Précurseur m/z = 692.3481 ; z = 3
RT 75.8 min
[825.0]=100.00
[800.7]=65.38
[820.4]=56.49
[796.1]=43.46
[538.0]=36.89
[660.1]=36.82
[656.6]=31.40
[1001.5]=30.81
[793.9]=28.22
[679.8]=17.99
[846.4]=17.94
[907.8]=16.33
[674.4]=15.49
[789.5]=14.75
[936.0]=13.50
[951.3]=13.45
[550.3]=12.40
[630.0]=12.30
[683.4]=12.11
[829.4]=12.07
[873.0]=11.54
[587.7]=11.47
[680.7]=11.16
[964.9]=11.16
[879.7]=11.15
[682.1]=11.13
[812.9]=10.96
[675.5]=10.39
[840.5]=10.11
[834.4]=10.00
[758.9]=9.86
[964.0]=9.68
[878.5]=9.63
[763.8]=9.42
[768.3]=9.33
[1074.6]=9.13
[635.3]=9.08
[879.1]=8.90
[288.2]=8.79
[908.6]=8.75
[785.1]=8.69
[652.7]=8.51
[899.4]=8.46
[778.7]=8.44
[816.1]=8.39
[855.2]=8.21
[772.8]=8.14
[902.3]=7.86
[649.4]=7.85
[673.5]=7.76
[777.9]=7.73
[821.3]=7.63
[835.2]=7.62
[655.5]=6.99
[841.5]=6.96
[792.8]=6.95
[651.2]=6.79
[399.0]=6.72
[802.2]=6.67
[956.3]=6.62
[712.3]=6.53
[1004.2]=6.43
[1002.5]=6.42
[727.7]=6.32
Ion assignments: 550.3 -> y4 | 649.4 -> y5 +V | 1074.6 -> y9 | 538.0 -> y9^2+ | 587.7 -> y10^2+ +V | 712.3 -> y12^2+ +SY | 834.4 -> y14^2+ +PF | 907.8 -> y15^2+ +F | 964.9 -> y16^2+ +I | 902.3 -> b7 | 1001.5 -> b8 +V | 763.8 -> b13^2+ | 951.3 -> b16^2+ +M[Oxidation]EV | 1002.5 -> b8 M+1
Assignment: FIFPFSYVPAEQVM[Oxidation]EVR
Estimated probability: 0.98
Calculated monoisotopic mass: 2074.0234 Da | Explained intensity: 20% | Bonds covered: 9 of 16 | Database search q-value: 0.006 | Order not fixed by the main ion series: P4-F5, S6-Y7, P9-Q12, M14-V16

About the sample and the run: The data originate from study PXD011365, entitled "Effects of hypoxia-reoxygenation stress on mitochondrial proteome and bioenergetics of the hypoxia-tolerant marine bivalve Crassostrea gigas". The sample derives from Magallana gigas. The sample: material: gill mitochondria. Digest: trypsin. Method used for fragmentation: CID. Fragment tolerance: 0.5 m/z.